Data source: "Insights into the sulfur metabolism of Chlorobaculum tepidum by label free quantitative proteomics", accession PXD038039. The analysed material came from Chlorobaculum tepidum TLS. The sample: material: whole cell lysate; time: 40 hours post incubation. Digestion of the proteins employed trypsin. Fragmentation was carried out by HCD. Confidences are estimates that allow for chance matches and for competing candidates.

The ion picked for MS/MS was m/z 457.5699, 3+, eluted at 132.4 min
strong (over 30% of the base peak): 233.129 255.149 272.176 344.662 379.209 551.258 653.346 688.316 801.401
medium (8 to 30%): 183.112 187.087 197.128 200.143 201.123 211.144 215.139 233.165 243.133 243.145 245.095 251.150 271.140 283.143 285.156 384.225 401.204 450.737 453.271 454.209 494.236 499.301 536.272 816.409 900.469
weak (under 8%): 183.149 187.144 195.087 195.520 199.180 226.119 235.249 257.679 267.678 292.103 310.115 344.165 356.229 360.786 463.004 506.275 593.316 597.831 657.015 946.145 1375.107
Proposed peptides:
1. WLGNVLHGDFGR (0.99)
Mods: none | Elemental formula: C63H91N19O16 | Monoisotopic mass: 1369.6891 Da | Mass error: -0.9 ppm | Bond coverage: 7 of 11 | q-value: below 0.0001 | From protein: Peptide ABC transporter, permease protein (CT1631, Q8KBZ9) | Residues: 68-79 | Organism: Chlorobaculum tepidum | Observed mass: 1369.688 Da | Residues whose order the peaks leave open: W1-L2, G3-N4, F10-R12
Labelled peaks: 688.316 y6, 551.258 y5, 379.209 y3, 344.662 y6²⁺, 801.401 y7, 272.176 a2, 271.140 GNV internal, 536.272 y10²⁺, 285.156 LGN internal, 401.204 y7²⁺, 251.150 LH internal, 494.236 y4, 454.209 b4-NH3, 384.225 LGNV internal, 900.469 y8, 450.737 y8²⁺, 195.087 HG internal, 310.115 HGD internal